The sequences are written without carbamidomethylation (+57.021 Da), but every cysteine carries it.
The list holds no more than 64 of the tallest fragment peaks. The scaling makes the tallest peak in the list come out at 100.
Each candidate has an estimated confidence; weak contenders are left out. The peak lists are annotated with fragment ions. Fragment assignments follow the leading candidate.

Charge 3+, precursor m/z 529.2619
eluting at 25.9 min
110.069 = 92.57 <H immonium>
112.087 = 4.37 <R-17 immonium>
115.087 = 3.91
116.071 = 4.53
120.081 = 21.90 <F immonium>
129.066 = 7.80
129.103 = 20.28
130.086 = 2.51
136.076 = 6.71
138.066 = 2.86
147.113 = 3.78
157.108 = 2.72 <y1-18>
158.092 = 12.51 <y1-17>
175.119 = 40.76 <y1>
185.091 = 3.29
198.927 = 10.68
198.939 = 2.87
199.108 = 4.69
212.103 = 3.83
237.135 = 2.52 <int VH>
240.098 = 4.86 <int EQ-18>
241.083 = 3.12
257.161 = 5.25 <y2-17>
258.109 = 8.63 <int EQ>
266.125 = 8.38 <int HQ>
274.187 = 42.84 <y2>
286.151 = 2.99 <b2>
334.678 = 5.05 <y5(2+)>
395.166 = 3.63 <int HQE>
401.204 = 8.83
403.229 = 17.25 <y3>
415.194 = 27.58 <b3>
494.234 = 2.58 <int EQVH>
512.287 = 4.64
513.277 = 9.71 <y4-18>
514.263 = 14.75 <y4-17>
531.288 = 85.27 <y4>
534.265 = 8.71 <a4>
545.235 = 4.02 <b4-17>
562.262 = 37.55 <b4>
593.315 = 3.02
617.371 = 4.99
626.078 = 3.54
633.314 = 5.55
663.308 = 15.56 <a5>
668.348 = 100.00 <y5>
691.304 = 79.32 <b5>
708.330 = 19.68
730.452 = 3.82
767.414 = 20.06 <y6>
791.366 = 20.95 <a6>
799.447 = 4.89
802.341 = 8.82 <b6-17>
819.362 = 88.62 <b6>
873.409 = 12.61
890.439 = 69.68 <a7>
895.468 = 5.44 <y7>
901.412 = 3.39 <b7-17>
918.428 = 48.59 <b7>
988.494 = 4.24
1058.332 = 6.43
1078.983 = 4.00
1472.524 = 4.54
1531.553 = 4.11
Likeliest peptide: REEFEQVHQEVR
How sure: near certain
Mods: none | Theoretical neutral mass: 1584.7645 Da | Mass error: -0.4 ppm | Matched intensity: 84% | Cleavages seen: 10 of 11 | Protein match: Spectrin beta chain (A0A3Q0KNV9) | Residues: 1463-1474 | Measured neutral mass: 1584.764 Da | Residues whose order the peaks leave open: R1-E2

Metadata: Sample source (organism): Schistosoma mansoni. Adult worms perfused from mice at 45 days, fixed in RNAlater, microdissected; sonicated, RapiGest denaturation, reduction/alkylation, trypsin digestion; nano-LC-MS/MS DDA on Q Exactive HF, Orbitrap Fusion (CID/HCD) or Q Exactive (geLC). The sample: material: esophageal fragment; time: adult, 45 days after mouse infection. Enzymatic digestion was performed using trypsin.